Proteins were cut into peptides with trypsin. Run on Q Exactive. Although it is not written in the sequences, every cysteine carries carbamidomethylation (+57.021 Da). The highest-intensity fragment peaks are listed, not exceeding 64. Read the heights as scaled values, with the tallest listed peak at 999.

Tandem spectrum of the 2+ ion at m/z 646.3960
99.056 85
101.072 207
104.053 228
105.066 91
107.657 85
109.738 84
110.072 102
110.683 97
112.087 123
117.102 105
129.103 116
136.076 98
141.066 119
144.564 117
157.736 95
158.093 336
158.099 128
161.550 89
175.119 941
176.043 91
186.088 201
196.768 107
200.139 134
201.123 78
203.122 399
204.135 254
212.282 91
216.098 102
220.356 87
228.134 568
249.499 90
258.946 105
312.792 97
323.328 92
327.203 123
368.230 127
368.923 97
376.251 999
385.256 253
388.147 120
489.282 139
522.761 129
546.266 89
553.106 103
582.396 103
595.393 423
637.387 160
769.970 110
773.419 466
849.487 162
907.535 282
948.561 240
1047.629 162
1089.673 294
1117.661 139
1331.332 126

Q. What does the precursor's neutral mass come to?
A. 1290.777 Da, from (m/z − 1.00728) × 2.

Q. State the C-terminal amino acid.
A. It is arginine (R).

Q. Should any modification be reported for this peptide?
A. None to report.

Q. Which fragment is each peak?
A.
175.119  y1
385.256  y3
595.393  y5
376.251  y6^2
228.134  b2
327.203  b3
907.535  b8
158.093  y1-17
368.230  y3-17
849.487  y7-17
948.561  y8-17
1047.629  y9-17
200.139  a2
637.387  p-18^2
101.072  imm. Q
112.087  imm. R-17

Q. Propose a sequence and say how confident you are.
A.
  VQVVDRPIPIR: confident

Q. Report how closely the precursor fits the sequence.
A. Against the calculated m/z of 646.3959, the error is +0.2 ppm.

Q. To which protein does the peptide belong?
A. Fatty acid synthase (A0A8C4H7B7), residues 410 to 420; it is shared, with other genes numbering 5.

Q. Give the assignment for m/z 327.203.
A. That peak, m/z 327.203, is b3: the first 3 residues (VQV), charge 1+.